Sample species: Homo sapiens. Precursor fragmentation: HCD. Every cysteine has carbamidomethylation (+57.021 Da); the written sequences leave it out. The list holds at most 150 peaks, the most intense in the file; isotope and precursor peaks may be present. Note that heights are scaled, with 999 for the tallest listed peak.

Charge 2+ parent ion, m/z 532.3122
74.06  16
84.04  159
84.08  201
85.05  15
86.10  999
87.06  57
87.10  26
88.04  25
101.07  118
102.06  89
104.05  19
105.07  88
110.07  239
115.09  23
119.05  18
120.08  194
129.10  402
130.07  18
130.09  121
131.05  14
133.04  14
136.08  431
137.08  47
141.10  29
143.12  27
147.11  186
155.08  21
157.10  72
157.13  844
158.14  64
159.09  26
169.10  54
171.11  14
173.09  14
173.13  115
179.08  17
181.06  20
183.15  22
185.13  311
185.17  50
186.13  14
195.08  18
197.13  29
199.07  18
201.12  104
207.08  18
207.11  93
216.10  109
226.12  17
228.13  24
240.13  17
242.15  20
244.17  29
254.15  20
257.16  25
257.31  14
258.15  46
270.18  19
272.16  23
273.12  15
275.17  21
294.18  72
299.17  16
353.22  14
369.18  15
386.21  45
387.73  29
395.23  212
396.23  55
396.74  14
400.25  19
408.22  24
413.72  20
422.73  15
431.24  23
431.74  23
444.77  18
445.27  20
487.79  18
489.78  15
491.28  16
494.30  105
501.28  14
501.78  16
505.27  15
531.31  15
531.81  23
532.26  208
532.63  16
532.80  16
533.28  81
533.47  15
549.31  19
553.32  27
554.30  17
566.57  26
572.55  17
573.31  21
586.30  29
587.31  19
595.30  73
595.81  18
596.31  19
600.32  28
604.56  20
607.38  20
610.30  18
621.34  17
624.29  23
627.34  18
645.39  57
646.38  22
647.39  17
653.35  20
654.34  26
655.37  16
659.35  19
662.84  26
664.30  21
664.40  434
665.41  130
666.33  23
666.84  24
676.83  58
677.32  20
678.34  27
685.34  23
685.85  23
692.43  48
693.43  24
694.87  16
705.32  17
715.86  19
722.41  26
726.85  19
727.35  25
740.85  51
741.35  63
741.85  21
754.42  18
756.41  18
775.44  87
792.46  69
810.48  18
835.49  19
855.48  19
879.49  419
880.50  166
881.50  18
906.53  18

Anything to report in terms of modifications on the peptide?
The answer is no.

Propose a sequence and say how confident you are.
ALSQGLVTFK
Reliability: 99%
Lower-ranked matches: none

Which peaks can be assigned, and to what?
imm(L/I) 86.10; a_2+ 157.13; y_6+ 664.40; y_8+ 879.49; y_1-H2O+ 129.10; b_2+ 185.13; y_3+ 395.23; imm(K-NH3) 84.08; imm(F) 120.08; y_1+ 147.11; y_8+ 13C 880.50; imm(Q-NH3) 84.04; y_6+ 13C 665.41; y_1-NH3+ 130.09; imm(Q) 101.07; internal-LS-CO 173.13; internal-SQ 216.10; y_4+ 494.30; internal-LS 201.12; y_7-NH3+ 775.44; y_2+ 294.18; y_7+ 792.46; a_2+ 13C 158.14; y_3+ 13C 396.23; a_3+ 244.17; y_7-H2O++ 387.73; internal-GL-CO 143.12; imm(L/I) 13C 87.10; y_8-NH3++ 431.74; y_8-H2O++ 431.24; b_3+ 272.16; y_5+ 607.38; b_3-H2O+ 254.15; internal-GLV 270.18; y_8+ 13C2 881.50; y_9-H2O++ 487.79; internal-QGL 299.17; imm(T) 74.06; imm(Q-NH3) 13C 85.05; internal-SQG 273.12; b_2+ 13C 186.13; internal-GL 171.11

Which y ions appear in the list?
y1, y2, y3, y4, y5, y6, y7 and y8.

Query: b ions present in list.
b2 and b3.

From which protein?
Zinc finger protein 202 (ZNF202, O95125), residues 231 to 240.